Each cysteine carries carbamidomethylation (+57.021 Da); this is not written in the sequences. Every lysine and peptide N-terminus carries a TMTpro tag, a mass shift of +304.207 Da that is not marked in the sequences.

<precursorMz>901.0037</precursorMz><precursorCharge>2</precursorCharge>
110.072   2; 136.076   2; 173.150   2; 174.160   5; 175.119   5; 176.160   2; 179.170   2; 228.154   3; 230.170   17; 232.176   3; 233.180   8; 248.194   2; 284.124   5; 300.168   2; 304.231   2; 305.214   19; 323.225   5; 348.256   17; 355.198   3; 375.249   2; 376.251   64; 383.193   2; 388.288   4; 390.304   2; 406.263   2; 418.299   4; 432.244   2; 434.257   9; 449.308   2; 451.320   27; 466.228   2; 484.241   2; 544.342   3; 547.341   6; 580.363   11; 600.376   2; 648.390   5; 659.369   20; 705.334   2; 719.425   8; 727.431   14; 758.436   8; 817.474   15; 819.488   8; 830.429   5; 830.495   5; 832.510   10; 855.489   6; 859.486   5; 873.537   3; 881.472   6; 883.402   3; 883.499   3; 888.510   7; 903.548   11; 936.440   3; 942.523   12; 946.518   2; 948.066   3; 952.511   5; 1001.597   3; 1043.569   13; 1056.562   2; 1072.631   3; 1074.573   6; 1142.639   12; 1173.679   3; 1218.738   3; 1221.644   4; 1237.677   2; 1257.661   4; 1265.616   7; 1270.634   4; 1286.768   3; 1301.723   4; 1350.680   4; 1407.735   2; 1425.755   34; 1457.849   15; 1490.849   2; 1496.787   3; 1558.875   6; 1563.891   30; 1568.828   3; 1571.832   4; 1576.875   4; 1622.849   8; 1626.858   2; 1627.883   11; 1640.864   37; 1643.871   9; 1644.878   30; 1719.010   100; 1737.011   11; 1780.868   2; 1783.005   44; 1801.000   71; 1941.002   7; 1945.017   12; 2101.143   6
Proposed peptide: APADVTSQFEK 0.99
Chemical formula: C68[13C]14H131N15[15N]4O25
Share of listed intensity explained: 39%
Backbone bonds with an ion: 9 of 10
Protein: Cysteine--tRNA ligase, cytoplasmic (CARS, A0A9F2QX75)
Location: 550-560
Measured neutral mass: 1799.993 Da
Assigned peaks:
PAD internal 284.124
intact tag 305.214
a1 348.256
b1 376.251
PADV internal 383.193
y1 451.320
PADVT internal 484.241
b3 544.342
y2 580.363
b4 659.369
y3 727.431
b5 758.436
y4 855.489
b6 859.486
y5 942.523
b7 946.518
y6 1043.569
b8-H2O 1056.562
b8 1074.573
y7 1142.639
b9 1221.644
y8 1257.661
b10 1350.680
y10-H2O 1407.735
y10 1425.755
precursor 1801.000

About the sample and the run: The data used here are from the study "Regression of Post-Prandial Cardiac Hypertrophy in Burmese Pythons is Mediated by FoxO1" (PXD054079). This sample is of Python bivittatus origin. Sample details: material: heart ventricle tissue; mixed: pooled feeding timepoints (TMT multiplex). enzyme=trypsin. The instrument in this experiment was Q Exactive HF-X. Fragment m/z values are singly charged equivalents where a charge could be assigned, and as recorded otherwise.